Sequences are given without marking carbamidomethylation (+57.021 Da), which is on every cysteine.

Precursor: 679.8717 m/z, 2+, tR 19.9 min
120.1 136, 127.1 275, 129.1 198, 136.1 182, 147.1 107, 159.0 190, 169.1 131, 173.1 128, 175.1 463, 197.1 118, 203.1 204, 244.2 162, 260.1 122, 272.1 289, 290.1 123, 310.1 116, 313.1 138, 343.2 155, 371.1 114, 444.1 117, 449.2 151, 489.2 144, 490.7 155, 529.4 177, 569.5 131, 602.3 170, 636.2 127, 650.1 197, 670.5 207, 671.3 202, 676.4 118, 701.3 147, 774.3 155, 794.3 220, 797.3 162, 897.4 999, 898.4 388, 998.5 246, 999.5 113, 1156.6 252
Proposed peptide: AMSATPVVLSSAPK, secure, 99%
Modifications: none; Mass error: +1.0 ppm; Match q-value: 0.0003; Residues whose order the peaks leave open: A1-M2, P6-V7, S10-A12
What each peak is: 147.1 [y1], 244.2 [y2], 489.2 [y5], 602.3 [y6], 701.3 [y7], 897.4 [y9], 449.2 [y9²⁺], 998.5 [y10], 1156.6 [y12], 203.1 [b2], 290.1 [b3], 129.1 [y1-H2O], 272.1 [b3-H2O], 343.2 [b4-H2O], 444.1 [b5-H2O], 175.1 [a2], 898.4 [y9 isotope], 999.5 [y10 isotope]

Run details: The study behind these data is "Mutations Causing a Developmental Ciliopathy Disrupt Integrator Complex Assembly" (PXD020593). The study's record names Drosophila melanogaster and Homo sapiens. Recorded for this sample: strain: S2. The enzyme used for digestion was trypsin. The spectra were recorded on Orbitrap Fusion. The fragment scans are low resolution (about ±0.5 m/z).